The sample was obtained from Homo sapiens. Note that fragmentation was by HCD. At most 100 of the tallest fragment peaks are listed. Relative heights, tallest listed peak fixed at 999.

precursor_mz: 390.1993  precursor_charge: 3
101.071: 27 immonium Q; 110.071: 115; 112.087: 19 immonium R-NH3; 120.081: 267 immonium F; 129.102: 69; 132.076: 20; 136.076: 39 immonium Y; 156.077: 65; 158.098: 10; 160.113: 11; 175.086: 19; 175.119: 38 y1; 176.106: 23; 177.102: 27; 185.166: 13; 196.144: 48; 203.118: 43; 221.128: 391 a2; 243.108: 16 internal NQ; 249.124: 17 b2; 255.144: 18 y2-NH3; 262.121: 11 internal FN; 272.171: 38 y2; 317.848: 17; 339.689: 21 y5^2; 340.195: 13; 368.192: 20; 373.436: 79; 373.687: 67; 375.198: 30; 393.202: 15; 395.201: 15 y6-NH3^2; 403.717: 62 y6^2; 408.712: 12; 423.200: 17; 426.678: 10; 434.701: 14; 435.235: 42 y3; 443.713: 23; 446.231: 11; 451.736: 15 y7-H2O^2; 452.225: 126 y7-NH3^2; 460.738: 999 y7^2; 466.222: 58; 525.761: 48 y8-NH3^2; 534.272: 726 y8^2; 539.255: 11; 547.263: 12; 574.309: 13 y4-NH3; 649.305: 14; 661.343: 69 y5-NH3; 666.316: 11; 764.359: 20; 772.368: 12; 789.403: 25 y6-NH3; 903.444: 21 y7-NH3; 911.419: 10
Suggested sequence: TFNQSRYPR
Est. probability: 0.99
Alternative assignments: -
Elemental formula: C51H77N17O15
Source protein: UTP--glucose-1-phosphate uridylyltransferase (UGP2, Q16851)
Residues: 187-195
Protein's organism: Homo sapiens
Neutral mass: 1167.576 Da